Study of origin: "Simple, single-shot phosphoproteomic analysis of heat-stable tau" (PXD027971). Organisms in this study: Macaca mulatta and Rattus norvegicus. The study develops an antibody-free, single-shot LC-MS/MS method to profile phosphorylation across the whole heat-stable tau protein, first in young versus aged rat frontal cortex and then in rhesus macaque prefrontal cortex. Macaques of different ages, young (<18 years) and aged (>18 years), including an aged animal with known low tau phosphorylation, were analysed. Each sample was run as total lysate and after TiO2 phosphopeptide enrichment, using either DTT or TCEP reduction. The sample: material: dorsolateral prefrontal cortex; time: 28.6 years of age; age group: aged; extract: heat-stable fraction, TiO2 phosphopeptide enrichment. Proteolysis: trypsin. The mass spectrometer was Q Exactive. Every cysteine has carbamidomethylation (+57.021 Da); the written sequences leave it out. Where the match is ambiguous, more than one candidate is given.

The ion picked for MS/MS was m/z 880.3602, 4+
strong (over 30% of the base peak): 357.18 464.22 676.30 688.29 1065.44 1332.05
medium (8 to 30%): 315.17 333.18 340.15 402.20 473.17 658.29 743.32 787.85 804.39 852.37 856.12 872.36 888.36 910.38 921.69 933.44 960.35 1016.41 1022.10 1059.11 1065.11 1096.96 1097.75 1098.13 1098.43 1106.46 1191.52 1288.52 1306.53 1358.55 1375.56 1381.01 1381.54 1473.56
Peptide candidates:
#1 NLESEGKPEDEGSTEDEAKS[Phospho]DEEEKPDMEGK (prob. 90%)
Mods: phosphorylation on S20; Molecular formula: C137H217N36O68PS; Explained intensity: 68%; Backbone bonds with an ion: 11 of 30; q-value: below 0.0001; From protein: Transcription elongation factor A like 5 (TCEAL5, F6XD25); Measured neutral mass: 3517.412 Da; Residues whose order the peaks leave open: N1-L2, S4-K7, P8-K19, P26-D27, E29-K31
Fragment ions: 315.17: y3-H2O+; 333.18: y3+; 340.15: b3-NH3+; 357.18: b3+; 402.20: internal SEGK; 464.22: y4+; 473.17: internal PDME; 658.29: y6-H2O+; 676.30: y6+; 688.29: y12-H3PO4++; 787.85: y14-H3PO4++; 804.39: y7+; 852.37: y15-H3PO4++; 933.44: y8+; 1096.96: y20-H3PO4++; 1097.75: y29+++; 1098.43: b20-NH3++; 1191.52: y10+; 1288.52: y11-H2O+; 1306.53: y11+; 1332.05: y24-H3PO4++; 1375.56: y12-H3PO4+; 1381.01: y24++; 1473.56: y12+